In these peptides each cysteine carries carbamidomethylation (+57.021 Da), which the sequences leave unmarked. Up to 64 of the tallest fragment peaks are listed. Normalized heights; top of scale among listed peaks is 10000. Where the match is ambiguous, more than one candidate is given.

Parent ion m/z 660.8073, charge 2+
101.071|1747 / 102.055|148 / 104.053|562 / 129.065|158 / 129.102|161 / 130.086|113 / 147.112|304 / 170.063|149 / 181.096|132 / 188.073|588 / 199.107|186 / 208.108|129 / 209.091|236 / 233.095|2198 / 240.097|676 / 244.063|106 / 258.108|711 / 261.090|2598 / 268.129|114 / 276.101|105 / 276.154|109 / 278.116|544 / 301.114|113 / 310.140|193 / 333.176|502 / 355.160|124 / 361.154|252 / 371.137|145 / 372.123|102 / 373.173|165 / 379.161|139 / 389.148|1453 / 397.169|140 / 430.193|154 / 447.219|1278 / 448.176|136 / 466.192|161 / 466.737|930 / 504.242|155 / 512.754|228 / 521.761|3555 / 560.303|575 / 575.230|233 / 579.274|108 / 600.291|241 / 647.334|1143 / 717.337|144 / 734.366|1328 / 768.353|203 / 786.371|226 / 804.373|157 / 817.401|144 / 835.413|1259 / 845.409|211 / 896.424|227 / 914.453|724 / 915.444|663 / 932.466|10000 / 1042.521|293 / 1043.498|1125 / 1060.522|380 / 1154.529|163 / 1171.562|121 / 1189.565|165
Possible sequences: {"MEQPTSSINGEK": 0.99}
Theoretical neutral mass: 1319.6027 Da
Precursor error: -2.0 ppm
Explained intensity: 88%
Backbone bonds with an ion: 11 of 11
Order taken from the database: none
Peak labels: 147.11: y1 | 276.15: y2 | 333.18: y3 | 447.22: y4 | 560.30: y5 | 647.33: y6 | 734.37: y7 | 835.41: y8 | 932.47: y9 | 466.74: y9^2 | 1060.52: y10 | 1189.57: y11 | 261.09: b2 | 389.15: b3 | 129.10: y1-H2O | 130.09: y1-NH3 | 430.19: y4-NH3 | 717.34: y7-NH3 | 817.40: y8-H2O | 914.45: y9-H2O | 915.44: y9-NH3 | 1042.52: y10-H2O | 1043.50: y10-NH3 | 521.76: y10-H2O^2 | 1171.56: y11-H2O | 371.14: b3-H2O | 372.12: b3-NH3 | 233.10: a2 | 361.15: a3 | 181.10: int(PT-H2O) | 199.11: int(PT) | 240.10: int(EQ-H2O) | 258.11: int(EQ) | 301.11: int(NGE) | 355.16: int(EQP) | 373.17: int(PTSS) | 101.07: Q immonium | 102.06: E immonium | 104.05: M immonium

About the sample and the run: Sample conditions: run type: standard. Frag. method: HCD. Source: synthetic peptides.